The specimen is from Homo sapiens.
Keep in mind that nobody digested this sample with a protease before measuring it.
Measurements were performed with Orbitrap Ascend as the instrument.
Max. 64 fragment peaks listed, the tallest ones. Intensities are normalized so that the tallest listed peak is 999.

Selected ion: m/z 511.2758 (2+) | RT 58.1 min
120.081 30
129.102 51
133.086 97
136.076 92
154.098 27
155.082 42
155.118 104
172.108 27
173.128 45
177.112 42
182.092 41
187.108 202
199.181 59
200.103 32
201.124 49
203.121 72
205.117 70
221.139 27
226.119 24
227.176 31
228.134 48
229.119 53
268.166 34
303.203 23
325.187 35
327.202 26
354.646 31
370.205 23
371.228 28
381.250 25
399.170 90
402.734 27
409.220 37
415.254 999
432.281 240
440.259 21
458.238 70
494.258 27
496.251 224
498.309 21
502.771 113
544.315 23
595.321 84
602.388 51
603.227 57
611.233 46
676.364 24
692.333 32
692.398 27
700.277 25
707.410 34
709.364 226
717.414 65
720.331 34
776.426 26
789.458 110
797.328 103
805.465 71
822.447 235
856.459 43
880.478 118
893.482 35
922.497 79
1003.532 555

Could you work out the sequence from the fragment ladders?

In neutral form, the 2+ precursor at m/z 511.2758 has a mass of 1020.537 Da.

The y ions, taken from the C-terminus, build up from water plus a proton (19.018):
y? 409.220: +390.202 = a gap (residues unknown)
y? 496.251: +87.031 = S
y? 595.321: +99.070 = V
y? 709.364: +114.043 = N
y? 822.447: +113.083 = L/I
y? 893.482: +71.035 = A
Whole peptide (MH+) minus the last y ion: 128.06 = Q

b series, read from the N-terminus, beginning at a proton (1.007):
b2 200.103: +199.096 = a gap, perhaps A + Q
b? 856.459: +656.356 = a gap (residues unknown)
What is left from the last b ion to MH+ less water: 147.07 = F

Joining the ladders at b 856.459 and y 409.220: 243.13 = a gap, perhaps D + K, or R + S

What the steps support is QALNVS{243.13}F; they leave the rest open. I and L are not distinguished.

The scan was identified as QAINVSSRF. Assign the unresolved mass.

243.13: SR, 243.133 by calculation
Peptide mass: 1020.535 Da (calculated).

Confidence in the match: high, 99%
Peak assignments: immonium F = 120.081, a2 = 172.108, b2-H2O = 182.092, b2 = 200.103, internal INV = 327.202, y3 = 409.220, y4 = 496.251, y5 = 595.321, y6-NH3 = 692.333, y6 = 709.364, y7 = 822.447, b8 = 856.459, y8 = 893.482